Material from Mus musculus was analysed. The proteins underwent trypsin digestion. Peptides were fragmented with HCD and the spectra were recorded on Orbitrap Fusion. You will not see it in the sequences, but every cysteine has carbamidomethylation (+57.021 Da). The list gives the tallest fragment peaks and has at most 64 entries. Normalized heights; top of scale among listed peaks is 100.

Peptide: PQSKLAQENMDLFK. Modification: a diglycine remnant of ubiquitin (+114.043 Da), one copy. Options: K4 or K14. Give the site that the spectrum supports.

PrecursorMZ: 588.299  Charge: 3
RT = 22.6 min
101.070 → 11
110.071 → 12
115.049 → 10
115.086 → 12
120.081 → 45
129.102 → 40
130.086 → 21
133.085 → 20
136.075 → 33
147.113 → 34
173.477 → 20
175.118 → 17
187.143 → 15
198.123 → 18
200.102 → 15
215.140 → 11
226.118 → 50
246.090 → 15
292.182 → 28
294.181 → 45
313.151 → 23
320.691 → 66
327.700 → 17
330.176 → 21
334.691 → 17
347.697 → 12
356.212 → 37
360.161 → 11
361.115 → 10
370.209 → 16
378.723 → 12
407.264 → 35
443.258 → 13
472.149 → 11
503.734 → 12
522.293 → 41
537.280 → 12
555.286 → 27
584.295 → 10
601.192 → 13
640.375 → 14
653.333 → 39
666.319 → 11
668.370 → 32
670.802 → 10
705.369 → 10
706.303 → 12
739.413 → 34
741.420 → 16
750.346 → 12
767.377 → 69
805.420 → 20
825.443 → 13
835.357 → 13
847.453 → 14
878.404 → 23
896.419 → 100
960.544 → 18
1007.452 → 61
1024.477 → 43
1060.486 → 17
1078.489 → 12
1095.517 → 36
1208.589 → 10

The site of modification is K4; the peptide is PQSK[GG]LAQENMDLFK. The modification must be on K4, not on K14, to fit y2 at 294.181, y7 at 896.419 and y8 at 1024.477.

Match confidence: 99%
Labelled peaks:
- 101.070: immonium Q
- 120.081: immonium F
- 129.102: y1-H2O
- 130.086: y1-NH3
- 147.113: y1
- 198.123: a2
- 200.102: int(AQ)
- 226.118: b2
- 246.090: int(NM)
- 294.181: y2
- 313.151: b3
- 330.176: int(SK[GG])
- 334.691: b5(2+)
- 360.161: int(MDL)
- 361.115: int(NMD)
- 370.209: b6(2+)
- 407.264: y3
- 443.258: int(SK[GG]L)
- 503.734: y8-H2O(2+)
- 522.293: y4
- 537.280: b4-H2O
- 555.286: b4
- 640.375: a5
- 653.333: y5
- 668.370: b5
- 739.413: b6
- 750.346: y6-NH3
- 767.377: y6
- 878.404: y7-H2O
- 896.419: y7
- 1007.452: y8-NH3
- 1024.477: y8
- 1078.489: y9-NH3
- 1095.517: y9
- 1208.589: y10